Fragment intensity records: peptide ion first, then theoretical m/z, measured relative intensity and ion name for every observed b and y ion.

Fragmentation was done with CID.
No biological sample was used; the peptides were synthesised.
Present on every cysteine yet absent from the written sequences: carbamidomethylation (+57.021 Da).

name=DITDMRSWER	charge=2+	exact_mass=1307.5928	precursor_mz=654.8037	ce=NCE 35
229.118: 2 "b2"
367.191: 1 "y5²⁺"
432.711: 100 "y6²⁺"
445.193: 1 "b4"
490.241: 5 "y3"
503.227: 2 "b8²⁺"
540.748: 6 "y8²⁺"
576.233: 1 "b5"
577.273: 10 "y4"
597.290: 97 "y9²⁺"
732.334: 3 "b6"
819.367: 1 "b7"
1005.446: 2 "b8"
1134.488: 16 "b9"

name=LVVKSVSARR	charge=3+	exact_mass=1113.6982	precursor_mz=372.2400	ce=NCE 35
213.160: 6 "b2"
338.198: 5 "y6²⁺"
402.257: 15 "y3"
451.780: 100 "y8²⁺"
470.801: 1 "b9²⁺"
501.314: 13 "y9²⁺"

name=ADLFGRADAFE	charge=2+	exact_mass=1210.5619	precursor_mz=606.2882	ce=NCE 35
187.071: 1 "b2"
295.129: 67 "y2"
300.155: 16 "b3"
330.677: 1 "b6²⁺"
354.669: 1 "y6²⁺"
366.166: 12 "y3"
383.180: 3 "y7²⁺"
423.709: 16 "b8²⁺"
447.224: 16 "b4"
456.714: 12 "y8²⁺"
459.227: 31 "b9²⁺"
481.193: 6 "y4"
504.245: 13 "b5"
513.256: 59 "y9²⁺"
532.762: 98 "b10²⁺"
552.230: 14 "y5"
660.346: 17 "b6"
708.331: 8 "y6"
731.383: 19 "b7"
765.353: 70 "y7"
846.410: 35 "b8"
912.421: 46 "y8"
917.448: 100 "b9"
1025.505: 6 "y9"
1064.516: 95 "b10"

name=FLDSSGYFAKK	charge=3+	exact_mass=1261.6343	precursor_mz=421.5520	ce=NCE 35
261.160: 8 "b2"
400.719: 2 "y7²⁺"
444.235: 5 "y8²⁺"
493.313: 4 "y4"
501.748: 100 "y9²⁺"
558.772: 11 "b10²⁺"